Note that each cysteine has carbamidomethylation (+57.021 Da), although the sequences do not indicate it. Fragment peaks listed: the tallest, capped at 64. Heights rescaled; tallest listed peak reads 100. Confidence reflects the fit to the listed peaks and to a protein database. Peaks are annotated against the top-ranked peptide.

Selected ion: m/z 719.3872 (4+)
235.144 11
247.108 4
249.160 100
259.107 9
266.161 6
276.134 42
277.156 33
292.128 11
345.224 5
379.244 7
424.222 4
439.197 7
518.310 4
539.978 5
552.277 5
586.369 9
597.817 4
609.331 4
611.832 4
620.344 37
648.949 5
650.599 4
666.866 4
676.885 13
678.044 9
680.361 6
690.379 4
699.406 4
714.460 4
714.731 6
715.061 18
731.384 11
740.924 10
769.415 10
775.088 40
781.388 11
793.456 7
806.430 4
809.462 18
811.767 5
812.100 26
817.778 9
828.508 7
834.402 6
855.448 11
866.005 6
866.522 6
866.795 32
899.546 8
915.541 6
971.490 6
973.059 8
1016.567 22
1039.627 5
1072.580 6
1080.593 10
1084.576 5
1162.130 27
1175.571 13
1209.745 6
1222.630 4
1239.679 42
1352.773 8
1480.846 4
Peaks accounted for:
249.16: a2
266.16: int HK
276.13: int FQ
277.16: b2
292.13: int QY
345.22: y3
379.24: int IHK
424.22: b3
439.20: int FQY
539.98: y14^3
552.28: b4
586.37: y5
611.83: y11-17^2
620.34: y11^2
676.89: y12^2
678.04: y18^3
714.46: y6
740.92: y13^2
775.09: y20^3
809.46: y14^2
817.78: y21^3
828.51: y7
866.01: y15^2
866.80: y22^3
899.55: y8
915.54: y16^2
973.06: y17^2
1016.57: y18^2
1080.59: y19^2
1162.13: y20^2
1222.63: y11-17
1239.68: y11
1352.77: y12
1480.85: y13
Sequences that fit: {"YIFQYQSDVIHKIPNEANKQIGLR": "secure, 99%"}
Mods: none
Formula: C131H204N36O37
Monoisotopic mass: 2873.5188 Da
Mass error: +0.3 ppm
Explained intensity: 72%
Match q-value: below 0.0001
Protein match: Vitellogenin (NEMVEDRAFT_v1g205229, A7S177)
Species: Nematostella vectensis
Precursor neutral mass: 2873.520 Da
Residues whose order the peaks leave open: Y1-I2, P14-E16, Q20-I21, G22-R24

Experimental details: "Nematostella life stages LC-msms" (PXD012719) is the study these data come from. In terms of species, the sample is from Nematostella vectensis. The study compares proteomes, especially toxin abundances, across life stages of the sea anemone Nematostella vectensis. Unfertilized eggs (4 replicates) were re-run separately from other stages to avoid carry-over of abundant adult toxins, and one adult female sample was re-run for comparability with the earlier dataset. Digestion of the proteins employed trypsin. Fragmentation by HCD; spectra measured on Q Exactive.